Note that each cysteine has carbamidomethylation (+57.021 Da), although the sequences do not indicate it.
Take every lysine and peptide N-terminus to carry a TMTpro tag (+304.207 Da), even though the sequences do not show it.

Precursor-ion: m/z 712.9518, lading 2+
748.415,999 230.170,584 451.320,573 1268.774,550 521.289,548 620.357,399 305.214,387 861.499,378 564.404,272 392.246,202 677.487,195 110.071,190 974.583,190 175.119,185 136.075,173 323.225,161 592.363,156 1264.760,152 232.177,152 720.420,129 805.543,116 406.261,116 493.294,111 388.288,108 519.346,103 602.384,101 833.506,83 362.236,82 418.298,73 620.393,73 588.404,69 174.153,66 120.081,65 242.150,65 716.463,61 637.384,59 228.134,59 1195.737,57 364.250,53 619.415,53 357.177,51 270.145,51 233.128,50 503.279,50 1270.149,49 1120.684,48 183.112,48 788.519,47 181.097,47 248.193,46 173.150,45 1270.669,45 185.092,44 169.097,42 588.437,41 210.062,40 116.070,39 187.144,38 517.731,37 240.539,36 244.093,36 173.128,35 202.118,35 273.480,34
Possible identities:
1. SEVQILK, probability 65%
2. SEVQLLK, probability 35%
These differ only by I and L, which have the same mass.
Labelled peaks, assuming the first: int(VQ) 228.134, int(QI) 242.150, tag ion 305.214, int(EVQ) 357.177, a1 364.250, b1 392.246, y1 451.320, a2 493.294, b2-H2O 503.279, b2 521.289, y2 564.404, a3 592.363, b3 620.357, y3 677.487, a4 720.420, b4 748.415, y4-NH3 788.519, y4 805.543, a5 833.506, b5 861.499, b6 974.583

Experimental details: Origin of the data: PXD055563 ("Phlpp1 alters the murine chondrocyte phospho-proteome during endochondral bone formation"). The sample material stems from Mus musculus. The sample: material: chondrocytes; extract: total protein (unenriched); fraction: 07. Protease for the digest: trypsin. Mass spectrometer used: Orbitrap Fusion Lumos.